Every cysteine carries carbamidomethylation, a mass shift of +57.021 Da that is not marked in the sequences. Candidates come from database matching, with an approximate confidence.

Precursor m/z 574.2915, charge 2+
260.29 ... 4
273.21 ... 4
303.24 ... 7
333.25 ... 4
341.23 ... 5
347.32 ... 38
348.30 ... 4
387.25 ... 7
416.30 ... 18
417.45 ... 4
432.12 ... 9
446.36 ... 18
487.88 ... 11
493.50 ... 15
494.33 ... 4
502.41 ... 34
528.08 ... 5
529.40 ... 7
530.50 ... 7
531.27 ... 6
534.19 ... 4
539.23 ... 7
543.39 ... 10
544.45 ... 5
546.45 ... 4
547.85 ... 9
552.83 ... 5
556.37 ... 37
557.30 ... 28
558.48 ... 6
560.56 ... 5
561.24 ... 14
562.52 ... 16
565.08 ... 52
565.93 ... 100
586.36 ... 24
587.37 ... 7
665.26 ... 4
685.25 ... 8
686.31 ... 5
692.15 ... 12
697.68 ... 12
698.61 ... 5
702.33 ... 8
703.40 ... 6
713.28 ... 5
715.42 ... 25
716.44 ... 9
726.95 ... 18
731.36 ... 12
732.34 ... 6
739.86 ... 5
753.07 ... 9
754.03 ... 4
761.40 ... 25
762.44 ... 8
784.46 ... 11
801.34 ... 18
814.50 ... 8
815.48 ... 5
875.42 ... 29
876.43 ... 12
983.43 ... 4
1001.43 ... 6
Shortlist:
- SGQNWEVSLK (0.99)
Chemical formula: C50H78N14O17; Precursor error: +1.3 ppm; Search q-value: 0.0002; From protein: Uncharacterized protein (A0A8W8KZA3); Protein positions: 404-413; Taxon: Magallana gigas; Measured neutral mass: 1146.568 Da; Order not shown by the fragments: S1-G2, W5-E6
Annotation:
260.29 ... 4 = y2
273.21 ... 4 = b3
303.24 ... 7 = unknown
333.25 ... 4 = unknown
341.23 ... 5 = unknown
347.32 ... 38 = y3
348.30 ... 4 = unknown
387.25 ... 7 = b4
416.30 ... 18 = unknown
417.45 ... 4 = unknown
432.12 ... 9 = unknown
446.36 ... 18 = y4
487.88 ... 11 = unknown
493.50 ... 15 = unknown
494.33 ... 4 = unknown
502.41 ... 34 = y8^2
528.08 ... 5 = unknown
529.40 ... 7 = unknown
530.50 ... 7 = unknown
531.27 ... 6 = unknown
534.19 ... 4 = unknown
539.23 ... 7 = unknown
543.39 ... 10 = unknown
544.45 ... 5 = unknown
546.45 ... 4 = unknown
547.85 ... 9 = unknown
552.83 ... 5 = unknown
556.37 ... 37 = unknown
557.30 ... 28 = unknown
558.48 ... 6 = unknown
560.56 ... 5 = unknown
561.24 ... 14 = unknown
562.52 ... 16 = unknown
565.08 ... 52 = prec-H2O^2
565.93 ... 100 = unknown
586.36 ... 24 = unknown
587.37 ... 7 = unknown
665.26 ... 4 = unknown
685.25 ... 8 = b6-NH3
686.31 ... 5 = unknown
692.15 ... 12 = unknown
697.68 ... 12 = unknown
698.61 ... 5 = unknown
702.33 ... 8 = b6
703.40 ... 6 = unknown
713.28 ... 5 = unknown
715.42 ... 25 = unknown
716.44 ... 9 = unknown
726.95 ... 18 = unknown
731.36 ... 12 = unknown
732.34 ... 6 = unknown
739.86 ... 5 = unknown
753.07 ... 9 = unknown
754.03 ... 4 = unknown
761.40 ... 25 = y6
762.44 ... 8 = y6+i
784.46 ... 11 = unknown
801.34 ... 18 = b7
814.50 ... 8 = unknown
815.48 ... 5 = unknown
875.42 ... 29 = y7
876.43 ... 12 = y7+i
983.43 ... 4 = b9-H2O
1001.43 ... 6 = b9

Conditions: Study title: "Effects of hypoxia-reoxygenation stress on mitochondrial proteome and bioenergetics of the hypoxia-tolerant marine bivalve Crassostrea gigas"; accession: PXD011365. Species: Magallana gigas. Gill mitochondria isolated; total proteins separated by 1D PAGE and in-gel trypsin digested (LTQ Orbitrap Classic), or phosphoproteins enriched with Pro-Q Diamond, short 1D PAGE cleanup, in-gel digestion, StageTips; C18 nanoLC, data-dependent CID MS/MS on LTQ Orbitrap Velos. Sample conditions: material: gill mitochondria; extract: phosphoprotein-enriched mitochondrial proteins. enzyme=trypsin. Expect fragment mass errors of up to 0.5 m/z.